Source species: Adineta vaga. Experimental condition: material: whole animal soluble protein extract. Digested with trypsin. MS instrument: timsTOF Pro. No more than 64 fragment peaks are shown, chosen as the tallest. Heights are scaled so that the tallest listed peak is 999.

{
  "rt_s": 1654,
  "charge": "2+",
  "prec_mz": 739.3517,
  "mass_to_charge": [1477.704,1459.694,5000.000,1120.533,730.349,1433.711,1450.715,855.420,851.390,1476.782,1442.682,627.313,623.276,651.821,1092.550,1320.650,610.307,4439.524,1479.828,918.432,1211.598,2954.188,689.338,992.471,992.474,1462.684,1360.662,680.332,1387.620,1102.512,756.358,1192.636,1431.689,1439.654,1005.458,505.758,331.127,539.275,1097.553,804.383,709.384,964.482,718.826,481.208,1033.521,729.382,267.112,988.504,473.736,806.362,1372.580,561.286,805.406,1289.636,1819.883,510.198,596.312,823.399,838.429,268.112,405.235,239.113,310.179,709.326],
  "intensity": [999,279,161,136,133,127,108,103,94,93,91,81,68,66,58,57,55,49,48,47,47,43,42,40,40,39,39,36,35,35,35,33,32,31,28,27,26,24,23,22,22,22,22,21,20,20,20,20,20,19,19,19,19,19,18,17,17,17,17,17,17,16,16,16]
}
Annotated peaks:
239.113,a(2)
267.112,b(2)
310.179,y(2)
510.198,b(4)
623.276,b(5)
627.313,y(5)
730.349,precursor-H2O++
756.358,y(6)
823.399,a(7)
851.390,b(7)
855.420,y(7)
1005.458,b(9)
1097.553,y(9)
1211.598,y(10)
1477.704,precursor
Peptide call: HENEIVEPGYYK - 99%
Modifications: none
Monoisotopic mass: 1476.6885 Da
Error: +0.2 ppm
Explained intensity: 43%
Bond coverage: 8 of 11
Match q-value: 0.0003
Measured neutral mass: 1476.689 Da
Residues the ladder does not order: H1-E2, P8-G9, Y11-K12